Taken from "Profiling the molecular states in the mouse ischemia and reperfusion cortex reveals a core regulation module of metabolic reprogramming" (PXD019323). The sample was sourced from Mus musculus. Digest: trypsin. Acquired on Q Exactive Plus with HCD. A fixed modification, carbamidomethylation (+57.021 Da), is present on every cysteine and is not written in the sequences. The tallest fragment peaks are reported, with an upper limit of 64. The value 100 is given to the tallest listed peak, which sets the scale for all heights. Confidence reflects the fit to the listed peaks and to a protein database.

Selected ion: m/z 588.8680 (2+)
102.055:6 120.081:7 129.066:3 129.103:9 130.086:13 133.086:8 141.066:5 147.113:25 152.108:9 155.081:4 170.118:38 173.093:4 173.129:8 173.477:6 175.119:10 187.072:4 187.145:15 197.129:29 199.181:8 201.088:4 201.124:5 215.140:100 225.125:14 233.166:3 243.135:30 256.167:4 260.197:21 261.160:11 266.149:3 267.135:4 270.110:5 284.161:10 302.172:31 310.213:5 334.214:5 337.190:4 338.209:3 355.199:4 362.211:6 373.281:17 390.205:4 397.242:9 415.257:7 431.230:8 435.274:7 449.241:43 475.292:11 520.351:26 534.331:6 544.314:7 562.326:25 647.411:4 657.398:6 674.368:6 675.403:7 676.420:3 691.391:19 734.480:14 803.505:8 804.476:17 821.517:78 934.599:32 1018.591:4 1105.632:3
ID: ELISK(hib)FLLK
Posterior probability: 0.90
Modified residues: hydroxyisobutyrylation on K5; Elemental formula: C57H97N11O15; Mass error: +4.1 ppm; Share of listed intensity explained: 68%; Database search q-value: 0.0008; Protein: Serine (or cysteine) peptidase inhibitor, clade A, member 1C (Serpina1c, A0A0R4J0X5); Protein positions: 288-296; Protein's organism: Mus musculus; Order not shown by the fragments: E1-L2
Peak identities: 147.113: y1; 260.197: y2; 373.281: y3; 520.351: y4; 734.480: y5; 821.517: y6; 934.599: y7; 243.135: b2; 129.103: y1-H2O; 130.086: y1-NH3; 803.505: y6-H2O; 225.125: b2-H2O; 338.209: b3-H2O; 102.055: a1; 215.140: a2; 173.129: int. IS-CO; 201.124: int. IS; 233.166: int. FL-CO; 261.160: int. FL; 284.161: int. SK(hib)-H2O; 302.172: int. SK(hib); 334.214: int. K(hib)F-CO; 362.211: int. K(hib)F; 397.242: int. ISK(hib)-H2O; 415.257: int. ISK(hib); 431.230: int. SK(hib)F-H2O; 449.241: int. SK(hib)F; 475.292: int. K(hib)FL; 562.326: int. ISK(hib)F; 120.081: immonium F